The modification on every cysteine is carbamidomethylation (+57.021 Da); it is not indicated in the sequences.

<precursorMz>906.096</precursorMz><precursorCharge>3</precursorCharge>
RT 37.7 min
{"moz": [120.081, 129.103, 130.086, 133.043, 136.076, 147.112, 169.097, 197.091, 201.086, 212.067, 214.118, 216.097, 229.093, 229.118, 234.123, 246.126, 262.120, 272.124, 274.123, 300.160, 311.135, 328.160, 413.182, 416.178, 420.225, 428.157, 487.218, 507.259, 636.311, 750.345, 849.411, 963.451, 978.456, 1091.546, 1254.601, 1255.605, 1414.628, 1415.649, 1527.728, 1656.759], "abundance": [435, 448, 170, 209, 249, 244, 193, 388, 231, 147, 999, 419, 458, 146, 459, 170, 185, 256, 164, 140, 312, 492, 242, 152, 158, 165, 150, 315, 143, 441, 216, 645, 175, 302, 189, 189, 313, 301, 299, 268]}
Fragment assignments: y1 +K = 147.112, y3 +CI = 420.225, y4 +S = 507.259, y5 +E = 636.311, y6 +N = 750.345, y7 +V = 849.411, y8 +N = 963.451, y9 +K = 1091.546, y10 +Y = 1254.601, y11 +C = 1414.628, y12 +L = 1527.728, y13 +E = 1656.759, y16++ +EAV = 978.456, b2 +VN = 214.118, b3 +N = 328.160, y1-H2O = 129.103, y1-NH3 = 130.086, b2-NH3 = 197.091, b3-NH3 = 311.135, int(AE) = 201.086, int(SQ) = 216.097, int(NN) = 229.093, int(VE) = 229.118, int(NF-CO) = 234.123, int(LC-CO) = 246.126, int(NF) = 262.120, int(AEA) = 272.124, int(LC) = 274.123, int(SQAE) = 416.178, imm F = 120.081, imm C(cam) = 133.043, imm Y = 136.076, y10 13C = 1255.605
Best candidate: VNNFSQAEAVELCYKNVNESCIK
Probability: 99%
Theoretical neutral mass: 2715.2633 Da | Bonds covered: 15 of 22 | Precursor neutral mass: 2715.266 Da | Residues the ladder does not order: V1-N2, F4-A7, E8-V10, C21-I22

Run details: Experimental condition: run type: standard. Fragmentation | HCD. Material: synthetic peptides.